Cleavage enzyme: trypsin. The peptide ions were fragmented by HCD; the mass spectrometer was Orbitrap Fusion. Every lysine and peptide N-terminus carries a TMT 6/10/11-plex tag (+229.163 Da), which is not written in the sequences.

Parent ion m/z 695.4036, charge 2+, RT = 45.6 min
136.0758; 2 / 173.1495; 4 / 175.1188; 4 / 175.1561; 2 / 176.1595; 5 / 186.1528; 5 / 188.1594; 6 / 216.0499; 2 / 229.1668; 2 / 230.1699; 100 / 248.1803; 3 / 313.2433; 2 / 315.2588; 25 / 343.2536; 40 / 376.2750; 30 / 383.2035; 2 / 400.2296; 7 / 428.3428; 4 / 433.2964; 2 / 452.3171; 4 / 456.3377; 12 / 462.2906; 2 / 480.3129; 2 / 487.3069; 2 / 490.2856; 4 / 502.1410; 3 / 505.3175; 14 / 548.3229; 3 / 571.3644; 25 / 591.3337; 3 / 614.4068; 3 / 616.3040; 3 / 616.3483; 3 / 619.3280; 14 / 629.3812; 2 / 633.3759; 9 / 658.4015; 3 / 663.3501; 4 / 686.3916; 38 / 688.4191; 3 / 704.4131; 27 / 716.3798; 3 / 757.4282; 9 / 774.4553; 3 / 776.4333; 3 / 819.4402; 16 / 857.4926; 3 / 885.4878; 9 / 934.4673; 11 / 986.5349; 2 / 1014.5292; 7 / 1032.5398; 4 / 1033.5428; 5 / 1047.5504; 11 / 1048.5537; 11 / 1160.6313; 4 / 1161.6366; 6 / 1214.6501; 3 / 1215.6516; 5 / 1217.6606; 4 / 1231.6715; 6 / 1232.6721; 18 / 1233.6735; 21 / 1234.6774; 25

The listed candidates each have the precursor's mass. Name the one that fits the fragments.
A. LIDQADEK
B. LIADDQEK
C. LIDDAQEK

(C)

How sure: confident
Peak assignments:
230.1699: cleaved tag
315.2588: a1
343.2536: b1
376.2750: y1
428.3428: a2
456.3377: b2
487.3069: y2-H2O
505.3175: y2
571.3644: b3
616.3483: y3-NH3
633.3759: y3
686.3916: b4
704.4131: y4
757.4282: b5
819.4402: y5
857.4926: a6
885.4878: b6
934.4673: y6
986.5349: a7
1014.5292: b7
1047.5504: y7
1048.5537: y7 isotope